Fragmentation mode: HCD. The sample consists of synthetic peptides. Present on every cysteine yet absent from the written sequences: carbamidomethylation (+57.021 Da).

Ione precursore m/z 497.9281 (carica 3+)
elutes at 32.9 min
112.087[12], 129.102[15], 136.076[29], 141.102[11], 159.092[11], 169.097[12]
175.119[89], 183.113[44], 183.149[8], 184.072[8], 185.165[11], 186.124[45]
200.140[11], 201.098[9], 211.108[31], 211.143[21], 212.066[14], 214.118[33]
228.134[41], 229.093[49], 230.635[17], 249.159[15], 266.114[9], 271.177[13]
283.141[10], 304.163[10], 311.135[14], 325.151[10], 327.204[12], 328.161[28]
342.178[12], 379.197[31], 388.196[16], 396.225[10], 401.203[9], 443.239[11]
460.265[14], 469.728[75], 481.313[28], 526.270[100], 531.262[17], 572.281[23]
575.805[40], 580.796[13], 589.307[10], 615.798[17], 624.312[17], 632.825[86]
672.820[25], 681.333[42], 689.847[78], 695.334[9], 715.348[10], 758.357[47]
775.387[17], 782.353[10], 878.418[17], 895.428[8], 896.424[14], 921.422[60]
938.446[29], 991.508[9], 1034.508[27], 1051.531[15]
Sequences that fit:
* LNNVIYWERER (99%)
Modifications: none; Elemental formula: C67H102N20O19; Matched intensity: 73%; Bond coverage: 10 of 10; Order taken from the database: none
Interpreted peaks: 175.119 is y1; 304.163 is y2; 460.265 is y3; 230.635 is y3^2; 589.307 is y4; 775.387 is y5; 388.196 is y5^2; 938.446 is y6; 469.728 is y6^2; 1051.531 is y7; 526.270 is y7^2; 575.805 is y8^2; 632.825 is y9^2; 689.847 is y10^2; 228.134 is b2; 342.178 is b3; 443.239 is y3-NH3; 572.281 is y4-NH3; 758.357 is y5-NH3; 921.422 is y6-NH3; 1034.508 is y7-NH3; 624.312 is y9-NH3^2; 681.333 is y10-NH3^2; 211.108 is b2-NH3; 325.151 is b3-NH3; 200.140 is a2; 186.124 is NV-CO internal; 201.098 is NN-CO internal; 214.118 is NV internal; 229.093 is NN internal; 327.204 is NVI internal; 328.161 is NNV internal; 112.087 is Imm-R-NH3; 136.076 is Imm-Y; 159.092 is Imm-W